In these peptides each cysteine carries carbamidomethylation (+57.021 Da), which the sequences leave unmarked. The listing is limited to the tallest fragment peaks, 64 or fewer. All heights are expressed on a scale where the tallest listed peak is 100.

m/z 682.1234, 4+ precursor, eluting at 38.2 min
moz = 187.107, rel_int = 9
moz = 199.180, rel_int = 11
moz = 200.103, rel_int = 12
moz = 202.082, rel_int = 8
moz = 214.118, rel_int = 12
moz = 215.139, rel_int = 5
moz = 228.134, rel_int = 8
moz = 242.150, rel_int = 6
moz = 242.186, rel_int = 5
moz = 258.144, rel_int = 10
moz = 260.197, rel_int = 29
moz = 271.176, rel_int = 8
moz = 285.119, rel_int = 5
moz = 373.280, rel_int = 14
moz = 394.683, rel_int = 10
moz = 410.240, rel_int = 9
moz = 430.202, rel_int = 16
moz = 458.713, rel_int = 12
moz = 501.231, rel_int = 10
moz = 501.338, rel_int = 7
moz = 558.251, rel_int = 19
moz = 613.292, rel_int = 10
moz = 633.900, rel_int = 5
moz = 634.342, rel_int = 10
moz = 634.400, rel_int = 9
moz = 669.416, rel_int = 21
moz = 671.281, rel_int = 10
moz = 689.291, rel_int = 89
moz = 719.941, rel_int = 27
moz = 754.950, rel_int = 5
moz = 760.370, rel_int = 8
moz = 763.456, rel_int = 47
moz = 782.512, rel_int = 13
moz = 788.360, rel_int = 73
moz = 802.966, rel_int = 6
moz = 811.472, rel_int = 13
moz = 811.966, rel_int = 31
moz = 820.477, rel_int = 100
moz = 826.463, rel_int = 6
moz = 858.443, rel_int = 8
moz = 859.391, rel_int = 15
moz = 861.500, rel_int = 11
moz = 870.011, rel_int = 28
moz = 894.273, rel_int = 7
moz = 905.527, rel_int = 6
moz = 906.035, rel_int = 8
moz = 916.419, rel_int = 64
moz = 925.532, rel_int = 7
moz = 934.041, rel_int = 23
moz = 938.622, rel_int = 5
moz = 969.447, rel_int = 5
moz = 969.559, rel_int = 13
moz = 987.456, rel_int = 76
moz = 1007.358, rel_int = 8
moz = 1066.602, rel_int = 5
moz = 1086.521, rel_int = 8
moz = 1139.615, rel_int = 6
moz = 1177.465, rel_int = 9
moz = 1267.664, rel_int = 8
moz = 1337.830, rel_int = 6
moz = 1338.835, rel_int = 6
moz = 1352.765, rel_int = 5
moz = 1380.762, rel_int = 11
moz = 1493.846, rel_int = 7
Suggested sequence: KGEADGMVAGAVNSTANTLRPALQILK, probability 0.99
Mods: none; Explained intensity: 85%; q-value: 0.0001; From protein: Phosphate acetyltransferase (pta, O52593); Protein positions: 113-139; Organism: Acetivibrio thermocellus; Stretches of unproven order: K1-D5, N17-L19, P21-L23, L26-K27
Labelled peaks:
moz = 187.107, rel_int = 9, label = ?
moz = 199.180, rel_int = 11, label = ?
moz = 200.103, rel_int = 12, label = int AGA
moz = 202.082, rel_int = 8, label = int NS
moz = 214.118, rel_int = 12, label = int VN
moz = 215.139, rel_int = 5, label = int TL
moz = 228.134, rel_int = 8, label = int VAG
moz = 242.150, rel_int = 6, label = int LQ
moz = 242.186, rel_int = 5, label = y2-H2O
moz = 258.144, rel_int = 10, label = ?
moz = 260.197, rel_int = 29, label = y2
moz = 271.176, rel_int = 8, label = ?
moz = 285.119, rel_int = 5, label = ?
moz = 373.280, rel_int = 14, label = y3
moz = 394.683, rel_int = 10, label = b8²⁺
moz = 410.240, rel_int = 9, label = int PALQ
moz = 430.202, rel_int = 16, label = b9²⁺
moz = 458.713, rel_int = 12, label = b10²⁺
moz = 501.231, rel_int = 10, label = b5
moz = 501.338, rel_int = 7, label = y4
moz = 558.251, rel_int = 19, label = b6
moz = 613.292, rel_int = 10, label = ?
moz = 633.900, rel_int = 5, label = y11²⁺
moz = 634.342, rel_int = 10, label = ?
moz = 634.400, rel_int = 9, label = ?
moz = 669.416, rel_int = 21, label = y12²⁺
moz = 671.281, rel_int = 10, label = b7-H2O
moz = 689.291, rel_int = 89, label = b7
moz = 719.941, rel_int = 27, label = y13²⁺
moz = 754.950, rel_int = 5, label = ?
moz = 760.370, rel_int = 8, label = a8
moz = 763.456, rel_int = 47, label = y14²⁺
moz = 782.512, rel_int = 13, label = y7
moz = 788.360, rel_int = 73, label = b8
moz = 802.966, rel_int = 6, label = ?
moz = 811.472, rel_int = 13, label = y15-H2O²⁺
moz = 811.966, rel_int = 31, label = y15-NH3²⁺
moz = 820.477, rel_int = 100, label = y15²⁺
moz = 826.463, rel_int = 6, label = ?
moz = 858.443, rel_int = 8, label = ?
moz = 859.391, rel_int = 15, label = b9
moz = 861.500, rel_int = 11, label = y16-NH3²⁺
moz = 870.011, rel_int = 28, label = y16²⁺
moz = 894.273, rel_int = 7, label = ?
moz = 905.527, rel_int = 6, label = y17²⁺
moz = 906.035, rel_int = 8, label = y17²⁺ M+1
moz = 916.419, rel_int = 64, label = b10
moz = 925.532, rel_int = 7, label = y18-NH3²⁺
moz = 934.041, rel_int = 23, label = y18²⁺
moz = 938.622, rel_int = 5, label = y8
moz = 969.447, rel_int = 5, label = b11-H2O
moz = 969.559, rel_int = 13, label = y19²⁺
moz = 987.456, rel_int = 76, label = b11
moz = 1007.358, rel_int = 8, label = ?
moz = 1066.602, rel_int = 5, label = ?
moz = 1086.521, rel_int = 8, label = b12
moz = 1139.615, rel_int = 6, label = ?
moz = 1177.465, rel_int = 9, label = ?
moz = 1267.664, rel_int = 8, label = ?
moz = 1337.830, rel_int = 6, label = y12
moz = 1338.835, rel_int = 6, label = y12 M+1
moz = 1352.765, rel_int = 5, label = ?
moz = 1380.762, rel_int = 11, label = ?
moz = 1493.846, rel_int = 7, label = ?

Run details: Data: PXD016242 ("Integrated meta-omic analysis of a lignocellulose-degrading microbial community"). The sample: organism: SEM1b microbial consortium (Ruminiclostridium thermocellum, Coprothermobacter proteolyticus, Methanothermobacter thermautotrophicus and others); material: cells from culture; medium: spruce cellulose medium; time: 13 h. The sample was digested using trypsin. Acquisition details: instrument Q Exactive, fragmentation HCD.